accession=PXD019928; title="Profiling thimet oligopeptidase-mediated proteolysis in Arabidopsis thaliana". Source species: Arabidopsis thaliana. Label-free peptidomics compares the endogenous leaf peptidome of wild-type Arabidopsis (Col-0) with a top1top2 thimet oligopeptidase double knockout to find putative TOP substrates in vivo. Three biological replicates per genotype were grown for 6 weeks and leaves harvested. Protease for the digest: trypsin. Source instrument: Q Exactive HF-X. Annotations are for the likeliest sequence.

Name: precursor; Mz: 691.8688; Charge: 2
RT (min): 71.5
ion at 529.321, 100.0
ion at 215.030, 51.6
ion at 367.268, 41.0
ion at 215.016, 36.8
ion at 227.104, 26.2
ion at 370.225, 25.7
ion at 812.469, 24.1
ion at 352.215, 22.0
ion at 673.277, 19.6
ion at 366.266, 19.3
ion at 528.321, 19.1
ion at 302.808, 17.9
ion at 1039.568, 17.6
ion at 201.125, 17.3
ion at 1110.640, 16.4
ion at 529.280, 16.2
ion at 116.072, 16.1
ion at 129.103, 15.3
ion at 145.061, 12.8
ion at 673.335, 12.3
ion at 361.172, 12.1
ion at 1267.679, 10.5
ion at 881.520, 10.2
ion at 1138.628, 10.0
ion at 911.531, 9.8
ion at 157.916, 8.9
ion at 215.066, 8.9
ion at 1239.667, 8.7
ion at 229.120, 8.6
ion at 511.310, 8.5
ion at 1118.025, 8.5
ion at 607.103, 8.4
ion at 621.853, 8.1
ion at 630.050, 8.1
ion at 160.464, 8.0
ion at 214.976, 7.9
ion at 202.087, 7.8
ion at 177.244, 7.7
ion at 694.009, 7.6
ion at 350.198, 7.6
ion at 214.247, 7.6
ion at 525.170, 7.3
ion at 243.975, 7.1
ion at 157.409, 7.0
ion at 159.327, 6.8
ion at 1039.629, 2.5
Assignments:
116.072 → y1 +P
812.469 → y8
911.531 → y9 +V
229.120 → b2 +DL
1039.568 → b10
1138.628 → b11 +V
1267.679 → b12 +E
227.104 → y2-18
201.125 → a2
1110.640 → a11
First choice: DLDQVAGRIAVEP (99%)
PTMs: none; Elemental formula: C59H99N17O21; Calculated monoisotopic mass: 1381.7201 Da; Error: +2.1 ppm; Bonds covered: 6 of 12